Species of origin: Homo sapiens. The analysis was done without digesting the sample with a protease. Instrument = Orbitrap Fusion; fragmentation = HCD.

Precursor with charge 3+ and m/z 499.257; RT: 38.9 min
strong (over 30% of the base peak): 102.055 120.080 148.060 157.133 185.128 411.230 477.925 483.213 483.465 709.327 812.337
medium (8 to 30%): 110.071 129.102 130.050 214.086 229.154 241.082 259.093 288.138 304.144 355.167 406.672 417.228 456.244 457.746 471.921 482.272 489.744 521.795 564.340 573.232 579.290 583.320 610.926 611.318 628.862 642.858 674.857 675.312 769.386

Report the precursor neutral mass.
1494.749 Da, the result of (m/z minus 1.00728) times 3.

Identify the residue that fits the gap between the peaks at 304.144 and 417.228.
The two peaks differ by 113.084; this matches leucine or isoleucine (L/I), residue mass 113.084.

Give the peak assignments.
148.060: y(1)
411.230: y(6)^2
304.144: b(2)
417.228: b(3)
675.312: b(5)
489.744: b(7)^2
674.857: b(10)^2
130.050: y(1)-H2O
259.093: y(2)-H2O
482.272: b(4)-CH4SO
611.318: b(5)-CH4SO
477.925: p-CH4SO^3
102.055: imm E
120.080: imm F

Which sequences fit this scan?
1. RM(+15.99)IEEFRKLEE: 0.99

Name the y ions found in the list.
y1 and y6.

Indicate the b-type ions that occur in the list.
b2, b3, b5, b7 and b10.

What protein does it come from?
Transcription initiation factor TFIID subunit 1 (TAF1, P21675), residues 401 to 411.